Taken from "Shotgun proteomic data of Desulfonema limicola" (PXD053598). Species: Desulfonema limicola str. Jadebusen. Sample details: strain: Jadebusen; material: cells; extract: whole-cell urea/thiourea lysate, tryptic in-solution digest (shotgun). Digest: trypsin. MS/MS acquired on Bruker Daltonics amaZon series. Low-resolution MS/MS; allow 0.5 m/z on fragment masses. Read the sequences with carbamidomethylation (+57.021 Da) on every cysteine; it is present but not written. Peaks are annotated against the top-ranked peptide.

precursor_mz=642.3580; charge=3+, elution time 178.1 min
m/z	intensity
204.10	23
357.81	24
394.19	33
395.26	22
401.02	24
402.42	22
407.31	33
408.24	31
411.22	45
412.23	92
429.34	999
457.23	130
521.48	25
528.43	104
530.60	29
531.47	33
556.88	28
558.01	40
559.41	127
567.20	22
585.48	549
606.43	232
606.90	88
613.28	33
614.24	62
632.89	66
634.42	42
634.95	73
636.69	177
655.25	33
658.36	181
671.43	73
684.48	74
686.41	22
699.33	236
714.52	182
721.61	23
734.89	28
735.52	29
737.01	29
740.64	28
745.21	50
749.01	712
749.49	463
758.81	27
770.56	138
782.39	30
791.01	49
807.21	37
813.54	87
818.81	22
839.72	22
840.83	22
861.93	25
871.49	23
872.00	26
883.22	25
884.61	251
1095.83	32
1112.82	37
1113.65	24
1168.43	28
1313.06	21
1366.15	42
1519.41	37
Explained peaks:
204.10,y_2+
429.34,y_4+
528.43,y_5+
585.48,y_6+
714.52,y_7+
357.81,y_7++
813.54,y_8+
407.31,y_8++
521.48,y_10++
634.42,y_12++
791.01,y_15++
559.41,b_5+
658.36,b_6+
884.61,b_8+
1112.82,b_10+
556.88,b_10++
606.43,b_11++
699.33,b_13++
749.01,b_14++
412.23,y_4-NH3+
636.69,precursor-H2O+++
1113.65,b_10+ isotope
Shortlist:
- ALCDVVLIDIVEGVPQGK - 99%
Modified residues: only the fixed ones
Bond coverage: 10 of 17
From protein: Malate dehydrogenase (mdh, A0A975B9P4)
Position in protein: 25-42
Neutral mass: 1924.052 Da
Order not fixed by the main ion series: A1-C3, D4-V5, D9-I10, P15-Q16, G17-K18